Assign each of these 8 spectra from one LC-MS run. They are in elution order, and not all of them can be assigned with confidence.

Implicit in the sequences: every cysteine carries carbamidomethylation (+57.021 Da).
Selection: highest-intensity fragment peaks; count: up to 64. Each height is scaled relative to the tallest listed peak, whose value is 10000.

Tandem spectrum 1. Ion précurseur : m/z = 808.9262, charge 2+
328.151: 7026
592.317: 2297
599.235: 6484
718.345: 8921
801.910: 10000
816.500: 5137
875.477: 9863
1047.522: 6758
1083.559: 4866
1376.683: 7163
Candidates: {"LKDVNGDGKVDLTDK": "60%", "other": "40%"}
Neutral mass: 1615.838 Da
Annotation:
328.151: 7026 = unassigned
592.317: 2297 = unassigned
599.235: 6484 = unassigned
718.345: 8921 = unassigned
801.910: 10000 = unassigned
816.500: 5137 = unassigned
875.477: 9863 = y8
1047.522: 6758 = y10
1083.559: 4866 = unassigned
1376.683: 7163 = unassigned

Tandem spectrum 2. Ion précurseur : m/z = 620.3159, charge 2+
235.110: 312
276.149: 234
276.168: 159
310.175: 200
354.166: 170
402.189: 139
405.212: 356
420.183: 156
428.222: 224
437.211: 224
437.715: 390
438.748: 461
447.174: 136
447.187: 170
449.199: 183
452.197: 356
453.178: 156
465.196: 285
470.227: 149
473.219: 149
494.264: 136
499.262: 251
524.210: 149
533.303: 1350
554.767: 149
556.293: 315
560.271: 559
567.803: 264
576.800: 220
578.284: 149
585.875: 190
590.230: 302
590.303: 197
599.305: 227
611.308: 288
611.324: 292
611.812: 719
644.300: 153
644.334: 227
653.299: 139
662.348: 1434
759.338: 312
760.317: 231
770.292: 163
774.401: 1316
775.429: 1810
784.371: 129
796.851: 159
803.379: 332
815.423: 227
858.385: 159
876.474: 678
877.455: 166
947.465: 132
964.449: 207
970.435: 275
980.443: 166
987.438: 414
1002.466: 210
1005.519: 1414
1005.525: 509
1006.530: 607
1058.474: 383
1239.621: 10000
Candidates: {"SFETLEKETR": "99%"}
Calculated monoisotopic mass: 1238.6143 Da
Explained intensity: 67%
Backbone bonds with an ion: 8 of 9
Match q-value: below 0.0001
Neutral mass: 1238.617 Da
Annotation:
235.110: 312 = b2
276.149: 234 = unassigned
276.168: 159 = y2
310.175: 200 = unassigned
354.166: 170 = unassigned
402.189: 139 = unassigned
405.212: 356 = y3
420.183: 156 = unassigned
428.222: 224 = unassigned
437.211: 224 = unassigned
437.715: 390 = unassigned
438.748: 461 = y7 2+
447.174: 136 = unassigned
447.187: 170 = b4-H2O
449.199: 183 = unassigned
452.197: 356 = unassigned
453.178: 156 = unassigned
465.196: 285 = b4
470.227: 149 = unassigned
473.219: 149 = unassigned
494.264: 136 = y8-H2O 2+
499.262: 251 = unassigned
524.210: 149 = unassigned
533.303: 1350 = y4
554.767: 149 = unassigned
556.293: 315 = unassigned
560.271: 559 = b5-H2O
567.803: 264 = y9-H2O 2+
576.800: 220 = y9 2+
578.284: 149 = b5
585.875: 190 = unassigned
590.230: 302 = unassigned
590.303: 197 = unassigned
599.305: 227 = unassigned
611.308: 288 = precursor-H2O 2+
611.324: 292 = unassigned
611.812: 719 = precursor-NH3 2+
644.300: 153 = unassigned
644.334: 227 = y5-H2O
653.299: 139 = unassigned
662.348: 1434 = y5
759.338: 312 = unassigned
760.317: 231 = unassigned
770.292: 163 = unassigned
774.401: 1316 = unassigned
775.429: 1810 = y6
784.371: 129 = unassigned
796.851: 159 = unassigned
803.379: 332 = unassigned
815.423: 227 = unassigned
858.385: 159 = unassigned
876.474: 678 = y7
877.455: 166 = unassigned
947.465: 132 = unassigned
964.449: 207 = b8
970.435: 275 = unassigned
980.443: 166 = unassigned
987.438: 414 = unassigned
1002.466: 210 = unassigned
1005.519: 1414 = y8
1005.525: 509 = unassigned
1006.530: 607 = y8 isotope
1058.474: 383 = unassigned
1239.621: 10000 = precursor
Likely co-fragmented peptide: LHHGEEVAEVDGNYYK, charge 3, m/z 620.62; its peaks: 310.175 (y2) | 644.300 (y5) | 987.438 (y8) | 1002.466 (b9) | 1058.474 (y9)

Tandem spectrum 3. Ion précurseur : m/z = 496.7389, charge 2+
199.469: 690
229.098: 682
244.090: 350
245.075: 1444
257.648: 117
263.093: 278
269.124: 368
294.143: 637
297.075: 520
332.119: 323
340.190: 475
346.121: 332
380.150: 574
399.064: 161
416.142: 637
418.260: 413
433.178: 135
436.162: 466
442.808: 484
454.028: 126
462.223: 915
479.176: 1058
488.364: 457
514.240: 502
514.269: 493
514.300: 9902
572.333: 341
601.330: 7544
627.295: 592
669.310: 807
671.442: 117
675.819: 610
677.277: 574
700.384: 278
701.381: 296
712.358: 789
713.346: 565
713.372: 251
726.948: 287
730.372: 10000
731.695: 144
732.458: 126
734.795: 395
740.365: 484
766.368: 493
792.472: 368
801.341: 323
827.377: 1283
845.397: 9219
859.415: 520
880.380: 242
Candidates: {"FDESPIER": "99%"}
Calculated monoisotopic mass: 991.4611 Da
Explained intensity: 68%
Backbone bonds with an ion: 4 of 7
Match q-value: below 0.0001
Source protein: DUF4302 domain-containing protein (SAMN05444388_11094, A0A1M5SQK9)
Neutral mass: 991.463 Da
Annotation:
199.469: 690 = unassigned
229.098: 682 = unassigned
244.090: 350 = unassigned
245.075: 1444 = DE internal
257.648: 117 = unassigned
263.093: 278 = unassigned
269.124: 368 = unassigned
294.143: 637 = unassigned
297.075: 520 = unassigned
332.119: 323 = unassigned
340.190: 475 = unassigned
346.121: 332 = unassigned
380.150: 574 = unassigned
399.064: 161 = unassigned
416.142: 637 = unassigned
418.260: 413 = unassigned
433.178: 135 = unassigned
436.162: 466 = unassigned
442.808: 484 = unassigned
454.028: 126 = unassigned
462.223: 915 = unassigned
479.176: 1058 = b4
488.364: 457 = unassigned
514.240: 502 = unassigned
514.269: 493 = unassigned
514.300: 9902 = y4
572.333: 341 = unassigned
601.330: 7544 = y5
627.295: 592 = unassigned
669.310: 807 = unassigned
671.442: 117 = unassigned
675.819: 610 = unassigned
677.277: 574 = unassigned
700.384: 278 = unassigned
701.381: 296 = unassigned
712.358: 789 = y6-H2O
713.346: 565 = y6-NH3
713.372: 251 = unassigned
726.948: 287 = unassigned
730.372: 10000 = y6
731.695: 144 = unassigned
732.458: 126 = unassigned
734.795: 395 = unassigned
740.365: 484 = unassigned
766.368: 493 = unassigned
792.472: 368 = unassigned
801.341: 323 = unassigned
827.377: 1283 = unassigned
845.397: 9219 = y7
859.415: 520 = unassigned
880.380: 242 = unassigned

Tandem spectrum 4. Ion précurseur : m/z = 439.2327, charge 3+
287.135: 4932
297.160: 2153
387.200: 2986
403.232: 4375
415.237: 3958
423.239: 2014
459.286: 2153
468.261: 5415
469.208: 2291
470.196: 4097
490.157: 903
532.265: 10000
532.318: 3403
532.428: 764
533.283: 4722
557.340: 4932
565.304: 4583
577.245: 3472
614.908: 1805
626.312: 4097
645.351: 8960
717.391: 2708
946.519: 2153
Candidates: {"DAGKDIALEVER": "90%"}
Calculated monoisotopic mass: 1314.6779 Da
Explained intensity: 45%
Backbone bonds with an ion: 5 of 11
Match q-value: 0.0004
Neutral mass: 1314.676 Da
Annotation:
287.135: 4932 = y2-NH3
297.160: 2153 = unassigned
387.200: 2986 = unassigned
403.232: 4375 = y3
415.237: 3958 = y7 2+
423.239: 2014 = unassigned
459.286: 2153 = unassigned
468.261: 5415 = unassigned
469.208: 2291 = b5-H2O
470.196: 4097 = unassigned
490.157: 903 = unassigned
532.265: 10000 = y4
532.318: 3403 = unassigned
532.428: 764 = unassigned
533.283: 4722 = unassigned
557.340: 4932 = unassigned
565.304: 4583 = y10 2+
577.245: 3472 = unassigned
614.908: 1805 = unassigned
626.312: 4097 = unassigned
645.351: 8960 = y5
717.391: 2708 = unassigned
946.519: 2153 = unassigned

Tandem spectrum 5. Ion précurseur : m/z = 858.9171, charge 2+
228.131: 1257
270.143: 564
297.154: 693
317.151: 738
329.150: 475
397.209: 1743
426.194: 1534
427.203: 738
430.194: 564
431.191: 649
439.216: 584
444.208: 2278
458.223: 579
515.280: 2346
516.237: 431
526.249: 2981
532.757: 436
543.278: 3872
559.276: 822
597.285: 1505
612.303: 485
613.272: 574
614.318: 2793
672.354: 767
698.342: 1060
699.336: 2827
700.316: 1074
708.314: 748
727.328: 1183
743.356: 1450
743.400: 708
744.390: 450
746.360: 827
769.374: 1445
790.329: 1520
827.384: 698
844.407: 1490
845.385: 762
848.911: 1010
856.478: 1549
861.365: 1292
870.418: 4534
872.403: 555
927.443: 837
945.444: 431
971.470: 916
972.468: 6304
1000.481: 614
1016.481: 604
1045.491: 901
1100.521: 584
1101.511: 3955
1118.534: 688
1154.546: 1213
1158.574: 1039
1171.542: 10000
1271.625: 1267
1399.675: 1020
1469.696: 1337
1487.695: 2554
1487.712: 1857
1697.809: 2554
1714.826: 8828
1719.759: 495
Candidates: {"LTNETLALAQNDEER": "90%"}
Calculated monoisotopic mass: 1715.8326 Da
Explained intensity: 11%
Backbone bonds with an ion: 6 of 14
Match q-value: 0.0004
Source protein: Uncharacterized protein (SAMN05444388_10470, A0A1M5M806)
Neutral mass: 1715.820 Da
Annotation:
228.131: 1257 = unassigned
270.143: 564 = unassigned
297.154: 693 = unassigned
317.151: 738 = unassigned
329.150: 475 = unassigned
397.209: 1743 = unassigned
426.194: 1534 = unassigned
427.203: 738 = unassigned
430.194: 564 = unassigned
431.191: 649 = y7 2+
439.216: 584 = unassigned
444.208: 2278 = unassigned
458.223: 579 = b4
515.280: 2346 = unassigned
516.237: 431 = unassigned
526.249: 2981 = unassigned
532.757: 436 = unassigned
543.278: 3872 = unassigned
559.276: 822 = b5
597.285: 1505 = unassigned
612.303: 485 = unassigned
613.272: 574 = unassigned
614.318: 2793 = unassigned
672.354: 767 = b6
698.342: 1060 = unassigned
699.336: 2827 = unassigned
700.316: 1074 = unassigned
708.314: 748 = unassigned
727.328: 1183 = unassigned
743.356: 1450 = y13-NH3 2+
743.400: 708 = b7
744.390: 450 = unassigned
746.360: 827 = unassigned
769.374: 1445 = unassigned
790.329: 1520 = y6
827.384: 698 = unassigned
844.407: 1490 = unassigned
845.385: 762 = unassigned
848.911: 1010 = unassigned
856.478: 1549 = b8
861.365: 1292 = y7
870.418: 4534 = unassigned
872.403: 555 = unassigned
927.443: 837 = unassigned
945.444: 431 = unassigned
971.470: 916 = unassigned
972.468: 6304 = unassigned
1000.481: 614 = unassigned
1016.481: 604 = unassigned
1045.491: 901 = y9
1100.521: 584 = unassigned
1101.511: 3955 = unassigned
1118.534: 688 = unassigned
1154.546: 1213 = unassigned
1158.574: 1039 = y10
1171.542: 10000 = unassigned
1271.625: 1267 = unassigned
1399.675: 1020 = unassigned
1469.696: 1337 = unassigned
1487.695: 2554 = unassigned
1487.712: 1857 = unassigned
1697.809: 2554 = unassigned
1714.826: 8828 = unassigned
1719.759: 495 = unassigned
Likely co-fragmented peptide: NISEVAETTATAEYSK, charge 2, m/z 857.41; its peaks: 397.209 (y3) | 444.208 (b4) | 526.249 (y4) | 543.278 (b5) | 597.285 (y5) | 614.318 (b6) | 769.374 (y7) | 844.407 (b8) | 870.418 (y8) | 971.470 (y9) | 1171.542 (y11)

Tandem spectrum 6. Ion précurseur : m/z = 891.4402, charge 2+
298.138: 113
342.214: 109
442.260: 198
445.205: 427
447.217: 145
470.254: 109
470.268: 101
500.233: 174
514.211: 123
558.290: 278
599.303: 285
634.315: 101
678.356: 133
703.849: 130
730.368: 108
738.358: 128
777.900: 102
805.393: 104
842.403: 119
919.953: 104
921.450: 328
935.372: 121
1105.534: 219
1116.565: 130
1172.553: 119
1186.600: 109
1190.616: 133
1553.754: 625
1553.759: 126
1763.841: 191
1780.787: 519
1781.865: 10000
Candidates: {"VEFSITANDKMVNDAK": "90%"}
Calculated monoisotopic mass: 1780.8665 Da
Explained intensity: 73%
Backbone bonds with an ion: 4 of 15
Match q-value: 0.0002
Neutral mass: 1780.866 Da
Annotation:
298.138: 113 = unassigned
342.214: 109 = unassigned
442.260: 198 = unassigned
445.205: 427 = b4-H2O
447.217: 145 = y4
470.254: 109 = unassigned
470.268: 101 = unassigned
500.233: 174 = unassigned
514.211: 123 = unassigned
558.290: 278 = b5-H2O
599.303: 285 = unassigned
634.315: 101 = unassigned
678.356: 133 = unassigned
703.849: 130 = y13 2+
730.368: 108 = b7-H2O
738.358: 128 = unassigned
777.900: 102 = unassigned
805.393: 104 = unassigned
842.403: 119 = unassigned
919.953: 104 = unassigned
921.450: 328 = unassigned
935.372: 121 = unassigned
1105.534: 219 = b10
1116.565: 130 = unassigned
1172.553: 119 = unassigned
1186.600: 109 = unassigned
1190.616: 133 = unassigned
1553.754: 625 = unassigned
1553.759: 126 = y14
1763.841: 191 = unassigned
1780.787: 519 = unassigned
1781.865: 10000 = precursor

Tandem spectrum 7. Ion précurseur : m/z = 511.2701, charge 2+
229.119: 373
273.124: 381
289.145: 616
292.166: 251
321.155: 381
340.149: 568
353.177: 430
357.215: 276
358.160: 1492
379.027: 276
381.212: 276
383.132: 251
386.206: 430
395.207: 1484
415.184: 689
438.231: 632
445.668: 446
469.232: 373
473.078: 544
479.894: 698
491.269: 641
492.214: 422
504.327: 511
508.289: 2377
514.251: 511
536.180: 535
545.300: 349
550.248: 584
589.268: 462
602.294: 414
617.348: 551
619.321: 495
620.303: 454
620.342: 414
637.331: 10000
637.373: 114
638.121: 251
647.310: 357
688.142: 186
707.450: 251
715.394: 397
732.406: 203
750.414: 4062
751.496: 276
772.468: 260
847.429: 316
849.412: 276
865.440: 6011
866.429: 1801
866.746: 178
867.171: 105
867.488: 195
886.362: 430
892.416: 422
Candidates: {"GVDIELGYR": "99%"}
Calculated monoisotopic mass: 1020.5240 Da
Explained intensity: 62%
Backbone bonds with an ion: 5 of 8
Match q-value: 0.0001
Source protein: TonB-linked outer membrane protein, SusC/RagA family (SAMN05444388_101374, A0A1M5GE35)
Neutral mass: 1020.526 Da
Annotation:
229.119: 373 = DI internal
273.124: 381 = unassigned
289.145: 616 = unassigned
292.166: 251 = unassigned
321.155: 381 = y2-NH3
340.149: 568 = DIE-H2O internal
353.177: 430 = unassigned
357.215: 276 = unassigned
358.160: 1492 = DIE internal
379.027: 276 = unassigned
381.212: 276 = unassigned
383.132: 251 = unassigned
386.206: 430 = unassigned
395.207: 1484 = y3
415.184: 689 = unassigned
438.231: 632 = unassigned
445.668: 446 = unassigned
469.232: 373 = unassigned
473.078: 544 = unassigned
479.894: 698 = unassigned
491.269: 641 = unassigned
492.214: 422 = unassigned
504.327: 511 = unassigned
508.289: 2377 = y4
514.251: 511 = b5
536.180: 535 = unassigned
545.300: 349 = unassigned
550.248: 584 = unassigned
589.268: 462 = unassigned
602.294: 414 = unassigned
617.348: 551 = unassigned
619.321: 495 = y5-H2O
620.303: 454 = y5-NH3
620.342: 414 = unassigned
637.331: 10000 = y5
637.373: 114 = unassigned
638.121: 251 = unassigned
647.310: 357 = unassigned
688.142: 186 = unassigned
707.450: 251 = unassigned
715.394: 397 = unassigned
732.406: 203 = y6-H2O
750.414: 4062 = y6
751.496: 276 = unassigned
772.468: 260 = unassigned
847.429: 316 = unassigned
849.412: 276 = unassigned
865.440: 6011 = y7
866.429: 1801 = unassigned
866.746: 178 = unassigned
867.171: 105 = unassigned
867.488: 195 = unassigned
886.362: 430 = unassigned
892.416: 422 = unassigned

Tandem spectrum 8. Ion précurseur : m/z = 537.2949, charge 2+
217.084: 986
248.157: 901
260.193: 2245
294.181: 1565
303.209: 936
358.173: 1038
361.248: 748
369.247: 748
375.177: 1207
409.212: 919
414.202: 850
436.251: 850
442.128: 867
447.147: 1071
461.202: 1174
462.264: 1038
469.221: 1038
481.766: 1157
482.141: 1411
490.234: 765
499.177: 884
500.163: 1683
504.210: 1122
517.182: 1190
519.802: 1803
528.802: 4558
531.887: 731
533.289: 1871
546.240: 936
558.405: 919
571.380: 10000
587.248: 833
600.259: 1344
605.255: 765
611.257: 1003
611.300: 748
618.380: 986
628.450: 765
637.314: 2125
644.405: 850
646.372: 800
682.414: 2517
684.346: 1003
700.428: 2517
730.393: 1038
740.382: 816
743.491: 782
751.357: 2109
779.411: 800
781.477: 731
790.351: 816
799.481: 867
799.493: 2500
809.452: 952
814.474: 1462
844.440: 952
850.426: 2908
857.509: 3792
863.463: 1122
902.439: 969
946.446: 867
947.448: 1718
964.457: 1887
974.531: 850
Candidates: {"TDDNALAILK": "90%"}
Calculated monoisotopic mass: 1072.5764 Da
Explained intensity: 13%
Backbone bonds with an ion: 4 of 9
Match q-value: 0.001
Source protein: Endothelin-converting enzyme/putative endopeptidase (SAMN05444388_108136, A0A1M5RHI3)
Neutral mass: 1072.575 Da
Annotation:
217.084: 986 = b2
248.157: 901 = unassigned
260.193: 2245 = y2
294.181: 1565 = unassigned
303.209: 936 = unassigned
358.173: 1038 = unassigned
361.248: 748 = unassigned
369.247: 748 = unassigned
375.177: 1207 = unassigned
409.212: 919 = unassigned
414.202: 850 = unassigned
436.251: 850 = unassigned
442.128: 867 = unassigned
447.147: 1071 = unassigned
461.202: 1174 = unassigned
462.264: 1038 = unassigned
469.221: 1038 = unassigned
481.766: 1157 = unassigned
482.141: 1411 = unassigned
490.234: 765 = unassigned
499.177: 884 = b5-H2O
500.163: 1683 = b5-NH3
504.210: 1122 = unassigned
517.182: 1190 = b5
519.802: 1803 = unassigned
528.802: 4558 = unassigned
531.887: 731 = unassigned
533.289: 1871 = unassigned
546.240: 936 = unassigned
558.405: 919 = unassigned
571.380: 10000 = unassigned
587.248: 833 = unassigned
600.259: 1344 = unassigned
605.255: 765 = unassigned
611.257: 1003 = unassigned
611.300: 748 = unassigned
618.380: 986 = unassigned
628.450: 765 = y6
637.314: 2125 = unassigned
644.405: 850 = unassigned
646.372: 800 = unassigned
682.414: 2517 = unassigned
684.346: 1003 = unassigned
700.428: 2517 = unassigned
730.393: 1038 = unassigned
740.382: 816 = unassigned
743.491: 782 = unassigned
751.357: 2109 = unassigned
779.411: 800 = unassigned
781.477: 731 = unassigned
790.351: 816 = unassigned
799.481: 867 = unassigned
799.493: 2500 = unassigned
809.452: 952 = unassigned
814.474: 1462 = unassigned
844.440: 952 = unassigned
850.426: 2908 = unassigned
857.509: 3792 = y8
863.463: 1122 = unassigned
902.439: 969 = unassigned
946.446: 867 = unassigned
947.448: 1718 = unassigned
964.457: 1887 = unassigned
974.531: 850 = unassigned

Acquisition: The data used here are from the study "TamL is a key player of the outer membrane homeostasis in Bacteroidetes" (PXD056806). The sample derives from Flavobacterium johnsoniae. Sample details: medium: CYE medium. The digestion used trypsin. MS instrument: timsTOF Pro.